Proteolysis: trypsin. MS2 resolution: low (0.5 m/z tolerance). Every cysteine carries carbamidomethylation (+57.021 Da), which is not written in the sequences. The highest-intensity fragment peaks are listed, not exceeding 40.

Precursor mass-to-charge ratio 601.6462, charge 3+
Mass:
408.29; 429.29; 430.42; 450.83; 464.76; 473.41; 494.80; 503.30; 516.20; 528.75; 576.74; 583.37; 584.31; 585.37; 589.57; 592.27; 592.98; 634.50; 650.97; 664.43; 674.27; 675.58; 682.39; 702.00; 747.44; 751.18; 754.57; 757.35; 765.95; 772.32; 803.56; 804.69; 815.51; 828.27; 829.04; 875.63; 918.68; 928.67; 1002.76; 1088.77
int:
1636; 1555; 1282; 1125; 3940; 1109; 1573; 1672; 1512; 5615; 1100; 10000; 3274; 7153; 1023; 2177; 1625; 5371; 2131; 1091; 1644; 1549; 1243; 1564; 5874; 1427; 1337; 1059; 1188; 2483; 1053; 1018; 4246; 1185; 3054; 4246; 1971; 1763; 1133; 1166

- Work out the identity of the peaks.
  * 503.30 = y4
* 634.50 = y5
* 747.44 = y6
* 875.63 = y7
* 494.80 = y8 2+
* 815.51 = b7
* 408.29 = b7 2+
* 928.67 = b8
* 464.76 = b8 2+
* 528.75 = b9 2+
* 585.37 = b10 2+
* 650.97 = b11 2+
* 829.04 = b14 2+
* 751.18 = y13-H2O 2+

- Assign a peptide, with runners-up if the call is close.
  QRICDAAIQLMENIK
Reliability: very strong, 99%

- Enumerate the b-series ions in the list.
  b7, b8, b9, b10, b11 and b14.

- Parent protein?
  Pyruvate carboxylase (pycA, A0A0H3JRU9), residues 256 to 270.

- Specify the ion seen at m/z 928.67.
  m/z 928.67 = b8; the first 8 residues (QRICDAAI), charge 1+.